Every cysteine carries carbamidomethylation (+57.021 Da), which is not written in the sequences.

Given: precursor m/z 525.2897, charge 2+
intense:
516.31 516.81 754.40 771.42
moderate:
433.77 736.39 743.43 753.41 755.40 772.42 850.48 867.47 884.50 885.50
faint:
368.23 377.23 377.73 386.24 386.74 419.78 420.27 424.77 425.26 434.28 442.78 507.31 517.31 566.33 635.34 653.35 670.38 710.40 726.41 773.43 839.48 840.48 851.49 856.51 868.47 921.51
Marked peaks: y(8) at 850.48 | y(9) at 921.51 | b(7) at 670.38 | b(8) at 771.42 | b(8)++ at 386.24 | b(9) at 884.50 | b(9)++ at 442.78 | b(6)-NH3 at 566.33 | b(7)-NH3 at 653.35 | b(8)-H2O at 753.41 | b(8)-NH3 at 754.40 | b(9)-NH3 at 867.47 | a(8) at 743.43 | a(9) at 856.51 | precursor-H2O++ at 516.31 | b(8)-NH3 13C at 755.40 | b(8) 13C at 772.42 | y(8) 13C at 851.49 | b(9)-NH3 13C at 868.47 | b(9) 13C at 885.50
Possible identities:
#1 QAGRLGSTIF | confident, 99%
Modifications: none
Calculated monoisotopic mass: 1048.5665 Da
Precursor mass error: -1.6 ppm
Explained intensity: 68%
Bonds covered: 5 of 9
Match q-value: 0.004
Organism: Homo sapiens
Precursor neutral mass: 1048.565 Da
Residues whose order the peaks leave open: G3-S7

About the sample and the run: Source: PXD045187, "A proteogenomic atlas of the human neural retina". Sample species: Homo sapiens. Recorded for this sample: material: neural retina; clinical group: healthy (no visual impairment). Digestion: chymotrypsin. Run on timsTOF Pro 2. Fragment masses are of low resolution, good to about 0.5 m/z.